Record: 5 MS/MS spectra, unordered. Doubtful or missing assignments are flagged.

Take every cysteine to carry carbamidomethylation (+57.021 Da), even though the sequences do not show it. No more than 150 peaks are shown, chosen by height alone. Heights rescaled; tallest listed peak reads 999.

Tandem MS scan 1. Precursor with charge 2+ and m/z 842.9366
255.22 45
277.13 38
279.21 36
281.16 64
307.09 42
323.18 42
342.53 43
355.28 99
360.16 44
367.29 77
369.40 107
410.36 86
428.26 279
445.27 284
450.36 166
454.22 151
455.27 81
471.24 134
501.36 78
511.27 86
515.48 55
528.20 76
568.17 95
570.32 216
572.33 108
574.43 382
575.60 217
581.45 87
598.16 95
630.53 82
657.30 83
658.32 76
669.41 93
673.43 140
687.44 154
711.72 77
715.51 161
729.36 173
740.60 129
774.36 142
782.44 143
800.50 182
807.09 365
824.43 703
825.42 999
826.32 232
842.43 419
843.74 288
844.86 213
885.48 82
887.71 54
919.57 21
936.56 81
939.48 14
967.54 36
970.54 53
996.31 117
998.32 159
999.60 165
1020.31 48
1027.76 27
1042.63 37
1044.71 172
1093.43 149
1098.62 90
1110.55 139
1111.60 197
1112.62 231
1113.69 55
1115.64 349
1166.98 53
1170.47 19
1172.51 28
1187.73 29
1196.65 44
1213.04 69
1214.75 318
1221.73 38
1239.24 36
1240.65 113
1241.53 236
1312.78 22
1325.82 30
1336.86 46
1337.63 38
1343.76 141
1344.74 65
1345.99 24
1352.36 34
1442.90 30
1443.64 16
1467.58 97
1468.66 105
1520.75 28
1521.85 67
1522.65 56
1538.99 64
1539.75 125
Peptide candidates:
- (ac)-AEVEVADELLENLAK, probability 90%
Calculated mass: 1683.8567 Da | Bond coverage: 9 of 14 | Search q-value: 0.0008 | Source protein: Golgi to ER traffic protein 4 homolog (GET4, Q7L5D6) | Residues: 96-110
Fragment ions: 574.43 is y5; 1115.64 is y10; 1214.75 is y11; 445.27 is y4; 428.26 is y4-NH3; 570.32 is b5; 1111.60 is b10; 800.50 is y7; 1044.71 is y9; 687.44 is y6; 454.22 is b4-NH3; 1343.76 is y12; 471.24 is b4; 1240.65 is b11; 669.41 is y6-H2O; 1098.62 is y10-NH3; 885.48 is b8; 1521.85 is b14-NH3; 1344.74 is y12 iso1; 970.54 is a9; 1196.65 is y11-H2O; 1325.82 is y12-H2O; 1442.90 is y13; 1520.75 is b14-H2O

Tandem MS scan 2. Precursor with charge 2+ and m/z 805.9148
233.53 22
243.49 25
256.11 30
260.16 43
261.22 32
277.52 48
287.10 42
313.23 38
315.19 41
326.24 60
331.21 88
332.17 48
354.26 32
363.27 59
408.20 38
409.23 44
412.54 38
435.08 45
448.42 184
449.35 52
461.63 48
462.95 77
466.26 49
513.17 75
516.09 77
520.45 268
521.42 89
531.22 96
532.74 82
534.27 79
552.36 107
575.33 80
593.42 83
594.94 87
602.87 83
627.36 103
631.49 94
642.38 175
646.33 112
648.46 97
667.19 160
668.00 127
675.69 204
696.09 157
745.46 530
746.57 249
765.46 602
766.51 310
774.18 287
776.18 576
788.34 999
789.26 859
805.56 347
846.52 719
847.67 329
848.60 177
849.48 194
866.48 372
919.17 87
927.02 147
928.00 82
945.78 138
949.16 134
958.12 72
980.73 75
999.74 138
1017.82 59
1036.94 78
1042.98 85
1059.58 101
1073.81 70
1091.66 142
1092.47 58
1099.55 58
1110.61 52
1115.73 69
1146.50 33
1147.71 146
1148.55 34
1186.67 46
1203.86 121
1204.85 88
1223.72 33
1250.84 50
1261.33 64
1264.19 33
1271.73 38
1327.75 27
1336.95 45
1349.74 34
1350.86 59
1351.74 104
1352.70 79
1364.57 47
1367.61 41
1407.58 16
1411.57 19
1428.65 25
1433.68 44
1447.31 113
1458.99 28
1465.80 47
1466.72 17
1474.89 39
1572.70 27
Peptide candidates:
- (+26)-YAFGSNVTPQPYLK, probability 90%
Calculated mass: 1609.8140 Da | Bond coverage: 8 of 13 | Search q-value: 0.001 | Source protein: Transcriptional adapter 1 (TADA1, Q96BN2) | Residues: 206-219
Fragment ions: 846.52 is y7; 765.46 is b7; 745.46 is y6; 866.48 is b8; 847.67 is y7 iso1; 766.51 is b7 iso1; 520.45 is y4; 746.57 is y6 iso1; 849.48 is b8-NH3; 667.19 is y12-H2O++; 1091.66 is b10; 945.78 is y8; 1203.86 is y11; 552.36 is b5; 1351.74 is b12; 1059.58 is y9; 648.46 is y5 or b6-H2O; 631.49 is y5-NH3; 521.42 is y4 iso1; 1204.85 is y11 iso1; 593.42 is y11-H2O++; 534.27 is b5-H2O; 1352.70 is b12 iso1; 1350.86 is y12; 1092.47 is b10 iso1; 1186.67 is y11-NH3; 260.16 is y2; 408.20 is b3

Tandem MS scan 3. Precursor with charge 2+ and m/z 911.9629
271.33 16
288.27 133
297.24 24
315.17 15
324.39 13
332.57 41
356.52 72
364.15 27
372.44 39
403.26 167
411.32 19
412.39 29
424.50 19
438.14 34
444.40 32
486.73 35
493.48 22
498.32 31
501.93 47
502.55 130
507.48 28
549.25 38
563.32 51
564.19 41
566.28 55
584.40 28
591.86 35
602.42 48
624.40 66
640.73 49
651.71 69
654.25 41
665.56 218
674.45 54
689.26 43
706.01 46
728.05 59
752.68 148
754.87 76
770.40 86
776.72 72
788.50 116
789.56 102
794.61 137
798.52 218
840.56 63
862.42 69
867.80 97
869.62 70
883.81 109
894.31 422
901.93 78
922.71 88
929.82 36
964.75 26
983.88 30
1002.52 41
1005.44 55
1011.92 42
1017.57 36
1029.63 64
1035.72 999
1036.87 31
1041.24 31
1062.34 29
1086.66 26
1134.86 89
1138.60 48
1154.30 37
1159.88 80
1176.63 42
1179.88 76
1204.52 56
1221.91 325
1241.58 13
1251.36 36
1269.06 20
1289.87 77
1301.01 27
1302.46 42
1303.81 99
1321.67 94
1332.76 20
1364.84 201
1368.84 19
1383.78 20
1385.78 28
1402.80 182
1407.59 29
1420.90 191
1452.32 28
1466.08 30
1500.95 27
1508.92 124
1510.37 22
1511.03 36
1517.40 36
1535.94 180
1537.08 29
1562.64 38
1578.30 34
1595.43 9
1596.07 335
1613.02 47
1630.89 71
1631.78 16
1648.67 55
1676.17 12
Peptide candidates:
- VQSGSE(me)SVIQEYVDLR, probability 90%
Calculated mass: 1821.9109 Da | Bond coverage: 13 of 15 | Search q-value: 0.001 | Source protein: Plectin (PLEC, Q15149) | Residues: 1442-1457
Fragment ions: 1035.72 is y8; 1596.07 is y14; 1221.91 is y10; 665.56 is y5; 798.52 is y14++; 1364.84 is y11; 1420.90 is b13; 1402.80 is b13-H2O; 1535.94 is b14; 403.26 is y3; 794.61 is y6; 288.27 is y2; 502.55 is y4; 1508.92 is y13; 788.50 is b8; 883.81 is b9-H2O; 1303.81 is b12-H2O; 1321.67 is b12; 1134.86 is y9; 922.71 is y7; 770.40 is b8-H2O; 1630.89 is b15-H2O; 1029.63 is b10; 602.42 is b6; 372.44 is b4; 1036.87 is y8 iso1; 1537.08 is b14 iso1; 584.40 is b6-H2O; 297.24 is b3-H2O; 1631.78 is b15-H2O iso1

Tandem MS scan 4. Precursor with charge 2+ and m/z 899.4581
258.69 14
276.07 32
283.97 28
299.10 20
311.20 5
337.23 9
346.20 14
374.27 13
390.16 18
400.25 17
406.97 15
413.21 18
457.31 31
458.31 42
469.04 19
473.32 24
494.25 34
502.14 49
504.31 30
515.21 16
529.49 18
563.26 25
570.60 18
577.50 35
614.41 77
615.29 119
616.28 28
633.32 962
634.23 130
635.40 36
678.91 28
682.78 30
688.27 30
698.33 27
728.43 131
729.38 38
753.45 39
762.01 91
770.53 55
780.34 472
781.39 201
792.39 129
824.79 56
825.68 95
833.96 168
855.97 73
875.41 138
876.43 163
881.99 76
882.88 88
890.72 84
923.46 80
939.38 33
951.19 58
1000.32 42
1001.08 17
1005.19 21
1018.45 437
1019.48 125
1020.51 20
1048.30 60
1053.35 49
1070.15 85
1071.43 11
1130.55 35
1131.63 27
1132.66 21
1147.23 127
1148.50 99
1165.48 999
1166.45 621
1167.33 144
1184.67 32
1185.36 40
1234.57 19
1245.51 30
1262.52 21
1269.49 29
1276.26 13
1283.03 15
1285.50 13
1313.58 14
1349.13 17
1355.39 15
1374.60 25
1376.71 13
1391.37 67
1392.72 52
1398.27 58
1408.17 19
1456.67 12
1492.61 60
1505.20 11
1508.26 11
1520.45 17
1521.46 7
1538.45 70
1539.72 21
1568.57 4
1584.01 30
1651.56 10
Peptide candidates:
- LTGKDVNFE(me)FPEFQL, probability 90%
Calculated mass: 1796.8985 Da | Bond coverage: 7 of 14 | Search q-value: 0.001 | Source protein: Small ribosomal subunit protein eS7 (RPS7, P62081) | Residues: 180-194
Fragment ions: 1165.48 is b10; 633.32 is y5; 1166.45 is b10 iso1; 780.34 is y6; 1018.45 is b9; 781.39 is y6 iso1; 833.96 is b14++ or y14-H2O++; 875.41 is b8; 728.43 is b7; 634.23 is y5 iso1; 792.39 is y13++; 1019.48 is b9 iso1; 615.29 is y5-H2O; 1148.50 is b10-NH3; 890.72 is precursor-H2O++; 923.46 is y7; 614.41 is b6; 1053.35 is y8-NH3; 1000.32 is b9-H2O; 729.38 is b7 iso1; 1184.67 is y9; 1245.51 is b11-NH3; 1374.60 is b12-NH3; 1262.52 is b11

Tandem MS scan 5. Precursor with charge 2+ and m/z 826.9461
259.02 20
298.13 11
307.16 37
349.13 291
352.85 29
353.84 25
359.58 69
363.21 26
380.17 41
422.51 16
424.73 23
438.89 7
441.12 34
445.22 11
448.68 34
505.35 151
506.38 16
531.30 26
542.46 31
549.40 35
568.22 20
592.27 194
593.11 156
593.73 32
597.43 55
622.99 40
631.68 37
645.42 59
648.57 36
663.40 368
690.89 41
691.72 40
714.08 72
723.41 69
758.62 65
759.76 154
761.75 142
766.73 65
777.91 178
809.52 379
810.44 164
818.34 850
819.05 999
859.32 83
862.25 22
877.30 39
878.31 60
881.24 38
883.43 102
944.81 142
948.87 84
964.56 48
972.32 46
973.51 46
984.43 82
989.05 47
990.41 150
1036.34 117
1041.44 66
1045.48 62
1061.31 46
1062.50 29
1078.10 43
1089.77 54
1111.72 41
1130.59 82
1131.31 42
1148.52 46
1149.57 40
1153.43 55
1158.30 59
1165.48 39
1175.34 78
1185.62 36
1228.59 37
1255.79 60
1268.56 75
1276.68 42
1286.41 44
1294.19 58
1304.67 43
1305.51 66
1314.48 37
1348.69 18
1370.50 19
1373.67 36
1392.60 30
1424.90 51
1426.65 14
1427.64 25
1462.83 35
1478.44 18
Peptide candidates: no confident match

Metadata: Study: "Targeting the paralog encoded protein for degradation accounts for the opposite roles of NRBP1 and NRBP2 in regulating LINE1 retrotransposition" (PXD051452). Sample from Homo sapiens. The study asks how the paralogous pseudokinases NRBP1 and NRBP2 regulate LINE1 retrotransposition. Endogenous NRBP1/2 was immunoprecipitated from MCF-7 cells with an antibody recognising both proteins and compared with a normal rabbit IgG control, in three replicates, to define the interactome. Enzymatic digestion was performed using trypsin. Low-resolution MS/MS; allow 0.5 m/z on fragment masses.